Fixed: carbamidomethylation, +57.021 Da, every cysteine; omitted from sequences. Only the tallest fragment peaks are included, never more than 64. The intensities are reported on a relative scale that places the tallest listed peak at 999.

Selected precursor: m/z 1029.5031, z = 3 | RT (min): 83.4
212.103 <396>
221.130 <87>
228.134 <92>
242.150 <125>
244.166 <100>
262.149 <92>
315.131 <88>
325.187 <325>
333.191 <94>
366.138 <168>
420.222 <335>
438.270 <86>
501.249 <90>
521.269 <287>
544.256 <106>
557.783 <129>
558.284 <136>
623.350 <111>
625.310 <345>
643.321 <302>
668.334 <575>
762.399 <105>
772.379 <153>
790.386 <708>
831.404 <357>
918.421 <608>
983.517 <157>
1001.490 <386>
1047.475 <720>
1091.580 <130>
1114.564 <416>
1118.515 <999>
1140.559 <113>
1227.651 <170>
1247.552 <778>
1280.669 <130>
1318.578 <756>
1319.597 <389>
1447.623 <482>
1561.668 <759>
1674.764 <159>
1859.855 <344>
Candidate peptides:
* GFTHTVFPNLLGQLNEAEAESYFTSASR, 99%
Chemical formula: C138H204N36O45; Calculated monoisotopic mass: 3085.4781 Da; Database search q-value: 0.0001; Protein's organism: Dreissena polymorpha; Residues whose order the peaks leave open: G1-T5, P8-N9, G12-Q13, S27-R28
Peak labels: y2 at 262.149, y3 at 333.191, y4 at 420.222, y5 at 521.269, y6 at 668.334, y7 at 831.404, y8 at 918.421, y9 at 1047.475, y10 at 1118.515, y11 at 1247.552, y12 at 1318.578, y13 at 1447.623, y14 at 1561.668, y15 at 1674.764, y17 at 1859.855, b5 at 544.256, b6 at 643.321, b7 at 790.386, b9 at 1001.490, b9++ at 501.249, b10 at 1114.564, b10++ at 557.783, b11 at 1227.651, y21-NH3++ at 1140.559, b6-H2O at 625.310, b7-H2O at 772.379, a7 at 762.399, int(PN) at 212.103, int(NL) at 228.134, int(QL) at 242.150, int(NEA) at 315.131, int(PNL) at 325.187, int(PNLL) at 438.270, int(PNLLGQ) at 623.350, b10++ isotope at 558.284

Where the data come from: The sample originates from Dreissena polymorpha. Digestion was done with trypsin. Spectra were acquired on Q Exactive HF.